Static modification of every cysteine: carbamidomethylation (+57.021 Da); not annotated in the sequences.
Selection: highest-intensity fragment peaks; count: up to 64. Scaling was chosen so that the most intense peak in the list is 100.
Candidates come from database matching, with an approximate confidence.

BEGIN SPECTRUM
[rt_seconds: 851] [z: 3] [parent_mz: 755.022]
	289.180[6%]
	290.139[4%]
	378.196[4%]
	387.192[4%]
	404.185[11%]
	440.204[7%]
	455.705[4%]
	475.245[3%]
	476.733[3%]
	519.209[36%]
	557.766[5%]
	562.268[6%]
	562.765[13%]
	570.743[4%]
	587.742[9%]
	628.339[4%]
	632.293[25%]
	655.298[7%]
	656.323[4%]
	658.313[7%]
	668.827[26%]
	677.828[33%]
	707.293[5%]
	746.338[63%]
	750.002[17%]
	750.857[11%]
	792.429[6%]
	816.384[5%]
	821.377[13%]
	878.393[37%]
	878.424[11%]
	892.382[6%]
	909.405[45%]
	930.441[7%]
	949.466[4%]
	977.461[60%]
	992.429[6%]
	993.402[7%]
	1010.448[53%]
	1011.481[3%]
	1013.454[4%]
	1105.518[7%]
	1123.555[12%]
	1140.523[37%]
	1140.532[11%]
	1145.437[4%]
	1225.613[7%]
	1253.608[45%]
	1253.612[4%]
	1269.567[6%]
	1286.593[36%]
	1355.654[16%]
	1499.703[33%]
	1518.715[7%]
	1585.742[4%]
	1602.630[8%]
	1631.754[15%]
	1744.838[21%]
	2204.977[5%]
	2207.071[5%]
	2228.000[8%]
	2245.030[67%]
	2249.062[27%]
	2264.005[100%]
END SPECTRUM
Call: RTVDEGYGVYLTYNLDGGDR
Assignment confidence: 99%
Mods: none; Calculated monoisotopic mass: 2262.0553 Da; Explained intensity: 57%; Bonds covered: 12 of 19; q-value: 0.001; Precursor neutral mass: 2262.044 Da
Annotation: 290.139 [y2], 404.185 [y4], 519.209 [y5], 562.268 [y10^2], 632.293 [y6], 658.313 [b6], 668.827 [b12-H2O^2], 677.828 [b12^2], 746.338 [y7], 750.857 [b13-NH3^2], 816.384 [b14^2], 821.377 [b7], 878.393 [b8], 892.382 [y8-NH3], 909.405 [y8], 930.441 [b16^2], 949.466 [a9], 977.461 [b9], 992.429 [y9-H2O], 993.402 [y9-NH3], 1010.448 [y9], 1105.518 [y10-H2O], 1140.532 [b10], 1225.613 [a11], 1253.612 [b11], 1269.567 [y11-NH3], 1286.593 [y11], 1499.703 [b13-H2O], 1631.754 [b14], 1744.838 [b15]

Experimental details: enzyme=trypsin. Acquisition details: instrument timsTOF Pro, fragmentation CID.